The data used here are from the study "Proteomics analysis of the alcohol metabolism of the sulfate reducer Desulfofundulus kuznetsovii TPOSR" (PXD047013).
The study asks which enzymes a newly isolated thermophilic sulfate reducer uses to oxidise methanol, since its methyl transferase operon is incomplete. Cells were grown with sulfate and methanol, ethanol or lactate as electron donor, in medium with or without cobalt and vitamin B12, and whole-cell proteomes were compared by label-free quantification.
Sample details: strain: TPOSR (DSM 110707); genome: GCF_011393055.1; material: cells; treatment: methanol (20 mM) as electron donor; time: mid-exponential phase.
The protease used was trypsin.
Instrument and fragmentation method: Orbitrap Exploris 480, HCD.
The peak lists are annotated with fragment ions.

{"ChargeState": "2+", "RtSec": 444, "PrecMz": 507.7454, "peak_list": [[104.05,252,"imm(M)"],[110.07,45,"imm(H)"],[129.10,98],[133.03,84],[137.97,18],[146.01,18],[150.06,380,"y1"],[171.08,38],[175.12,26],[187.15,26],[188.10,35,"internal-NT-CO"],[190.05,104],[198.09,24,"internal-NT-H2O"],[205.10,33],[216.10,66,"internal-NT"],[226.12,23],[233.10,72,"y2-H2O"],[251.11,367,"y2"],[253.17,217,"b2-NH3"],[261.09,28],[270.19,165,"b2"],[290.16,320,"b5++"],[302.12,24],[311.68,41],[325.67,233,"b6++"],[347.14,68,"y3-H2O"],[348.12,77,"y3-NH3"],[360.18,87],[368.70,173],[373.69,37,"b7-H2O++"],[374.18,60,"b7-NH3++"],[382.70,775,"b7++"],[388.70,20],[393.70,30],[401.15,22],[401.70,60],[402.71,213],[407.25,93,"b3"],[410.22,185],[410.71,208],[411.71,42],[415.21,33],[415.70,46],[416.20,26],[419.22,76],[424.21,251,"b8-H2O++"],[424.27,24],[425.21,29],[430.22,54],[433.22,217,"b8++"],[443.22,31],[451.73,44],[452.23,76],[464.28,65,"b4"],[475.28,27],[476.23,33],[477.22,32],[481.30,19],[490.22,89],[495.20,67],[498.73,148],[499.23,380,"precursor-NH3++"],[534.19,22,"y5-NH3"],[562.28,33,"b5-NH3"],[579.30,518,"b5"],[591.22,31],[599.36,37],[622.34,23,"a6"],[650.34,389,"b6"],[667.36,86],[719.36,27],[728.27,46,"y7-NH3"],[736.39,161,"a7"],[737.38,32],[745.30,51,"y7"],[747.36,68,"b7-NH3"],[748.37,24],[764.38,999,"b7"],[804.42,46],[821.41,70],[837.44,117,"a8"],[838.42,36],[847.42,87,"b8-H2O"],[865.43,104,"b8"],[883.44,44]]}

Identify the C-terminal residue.
Methionine, symbol M.

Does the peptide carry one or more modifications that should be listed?
No, none.

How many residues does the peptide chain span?
Peptide length = 9 residues.

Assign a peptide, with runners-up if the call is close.
  LRHGDANTM	99%

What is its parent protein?
FAD-binding protein (GFC01_12280, A0A6N7IV60, Desulfofundulus thermobenzoicus), residues 121 to 129; number of other genes with the same peptide: 1.

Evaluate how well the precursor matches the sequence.
Computed m/z 507.7429, giving +4.9 ppm error.

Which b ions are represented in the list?
b2, b3, b4, b5, b6, b7 and b8.